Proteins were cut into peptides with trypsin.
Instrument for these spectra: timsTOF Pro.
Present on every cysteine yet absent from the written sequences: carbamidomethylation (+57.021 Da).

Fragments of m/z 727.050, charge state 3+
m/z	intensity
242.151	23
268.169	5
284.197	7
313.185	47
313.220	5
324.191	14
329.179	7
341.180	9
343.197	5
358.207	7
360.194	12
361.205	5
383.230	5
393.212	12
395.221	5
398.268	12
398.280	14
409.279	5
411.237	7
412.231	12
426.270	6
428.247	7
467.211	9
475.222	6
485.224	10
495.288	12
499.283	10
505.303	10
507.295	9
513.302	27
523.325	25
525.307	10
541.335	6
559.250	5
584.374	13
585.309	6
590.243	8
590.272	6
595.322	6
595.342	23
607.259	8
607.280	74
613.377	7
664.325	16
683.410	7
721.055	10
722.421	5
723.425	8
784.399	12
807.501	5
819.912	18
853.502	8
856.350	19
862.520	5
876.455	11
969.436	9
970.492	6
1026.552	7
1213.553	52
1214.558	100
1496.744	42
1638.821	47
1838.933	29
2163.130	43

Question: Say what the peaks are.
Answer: 360.19 y_3, 475.22 y_4, 590.24 y_5, 856.35 y_7, 969.44 y_8, 485.22 y_8^2, 1213.55 y_10, 607.28 y_10^2, 1496.74 y_13, 784.40 y_14^2, 1638.82 y_15, 819.91 y_15^2, 876.46 y_16^2, 1838.93 y_17, 242.15 b_2, 428.25 b_4, 541.34 b_5, 683.41 b_7, 853.50 b_9, 324.19 b_3-NH3, 523.33 b_5-H2O, 595.34 b_6-NH3, 722.42 b_8-H2O, 313.22 a_3, 721.06 precursor-H2O^3, 284.20 internal GLI, 313.19 internal IAAG, 343.20 internal SIAA

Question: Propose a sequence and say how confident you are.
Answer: QLVSIAAGLIPFLEHDDANR (prob. 99%)

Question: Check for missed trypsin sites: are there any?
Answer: Missed cleavages: none.

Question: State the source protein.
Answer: DNA-directed RNA polymerase subunit beta (rpoB, B2UQY2), residues 593 to 612.

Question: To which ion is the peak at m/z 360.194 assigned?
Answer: The annotation at m/z 360.194 is y_3, which stands for the last 3 residues (ANR), charge 1+.

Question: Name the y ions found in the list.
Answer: y3, y4, y5, y7, y8, y10, y13, y14, y15, y16 and y17.